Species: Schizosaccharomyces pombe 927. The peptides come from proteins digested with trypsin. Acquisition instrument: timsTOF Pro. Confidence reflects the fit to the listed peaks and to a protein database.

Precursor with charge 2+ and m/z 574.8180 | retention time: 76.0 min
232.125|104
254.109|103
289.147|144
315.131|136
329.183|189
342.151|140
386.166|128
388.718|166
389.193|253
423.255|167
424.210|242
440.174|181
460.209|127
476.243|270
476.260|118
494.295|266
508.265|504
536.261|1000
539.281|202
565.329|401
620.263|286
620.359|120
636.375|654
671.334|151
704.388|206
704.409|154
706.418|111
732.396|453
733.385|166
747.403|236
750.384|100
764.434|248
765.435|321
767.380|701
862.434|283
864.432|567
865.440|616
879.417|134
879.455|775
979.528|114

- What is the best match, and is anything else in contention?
  GLVDQAAAYLK
Confidence in the match: 99%

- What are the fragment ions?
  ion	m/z
y8	879.455
y6	636.375
y5	565.329
y8-NH3	862.434
y4	494.295
y7	764.434
y7-NH3	747.403
y3	423.255
internal-DQA	315.131
internal-DQAA	386.166

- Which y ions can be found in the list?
  y3, y4, y5, y6, y7 and y8.

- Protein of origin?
  Pentatricopeptide repeat-containing protein 8, mitochondrial (ppr8, O94615), residues 264 to 274.